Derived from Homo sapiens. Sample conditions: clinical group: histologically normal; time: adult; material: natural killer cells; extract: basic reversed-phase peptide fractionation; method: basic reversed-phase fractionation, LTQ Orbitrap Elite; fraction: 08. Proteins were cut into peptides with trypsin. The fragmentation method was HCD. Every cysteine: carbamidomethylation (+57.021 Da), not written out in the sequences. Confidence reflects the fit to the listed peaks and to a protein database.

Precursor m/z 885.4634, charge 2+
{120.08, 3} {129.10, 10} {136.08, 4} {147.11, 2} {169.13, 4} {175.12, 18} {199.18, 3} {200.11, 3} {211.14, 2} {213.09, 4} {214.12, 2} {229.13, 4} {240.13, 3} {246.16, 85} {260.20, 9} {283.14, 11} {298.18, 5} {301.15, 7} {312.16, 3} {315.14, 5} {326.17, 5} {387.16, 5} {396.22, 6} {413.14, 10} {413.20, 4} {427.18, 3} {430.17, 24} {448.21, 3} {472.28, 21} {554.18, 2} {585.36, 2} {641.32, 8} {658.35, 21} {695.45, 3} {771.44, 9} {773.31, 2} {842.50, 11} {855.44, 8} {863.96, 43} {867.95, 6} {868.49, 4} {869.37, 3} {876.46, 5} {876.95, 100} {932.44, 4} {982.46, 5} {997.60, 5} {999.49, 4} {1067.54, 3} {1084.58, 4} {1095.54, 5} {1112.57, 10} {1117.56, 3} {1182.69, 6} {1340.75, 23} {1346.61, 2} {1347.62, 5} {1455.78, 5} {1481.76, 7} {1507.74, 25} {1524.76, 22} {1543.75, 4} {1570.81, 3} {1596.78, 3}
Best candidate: [Carbamyl]-RDDGTGQLLLPLSDAR [99%]
Modified residues: carbamylation on the N-terminus
Molecular formula: C73H124N24O27
Error: +3.1 ppm
Protein: Plectin (PLEC, Q15149)
Location: 4003-4018
Organism: Homo sapiens
Stretches of unproven order: G4-T5, G6-Q7, P11-L12, S13-D14
Ions assigned: 876.95: precursor-NH3++ | 246.16: y2+ | 1507.74: b14-NH3+ | 430.17: b3+ | 1340.75: y13+ | 1524.76: b14+ | 658.35: y6+ | 175.12: y1+ | 413.14: b3-NH3+ | 1112.57: b10+ | 771.44: y7+ | 641.32: y6-NH3+ | 1182.69: y11+ | 1455.78: y14+ | 1095.54: b10-NH3+ | 982.46: b9-NH3+ | 876.46: precursor-H2O++ | 997.60: y9+ | 298.18: int. PLS | 315.14: b2+ | 999.49: b9+ | 413.20: int. PLSD | 229.13: y2-NH3+ | 1084.58: a10+ | 869.37: b8-NH3+ | 1570.81: y15+ | 200.11: b1+ | 448.21: y4+ | 211.14: int. LP | 773.31: b7+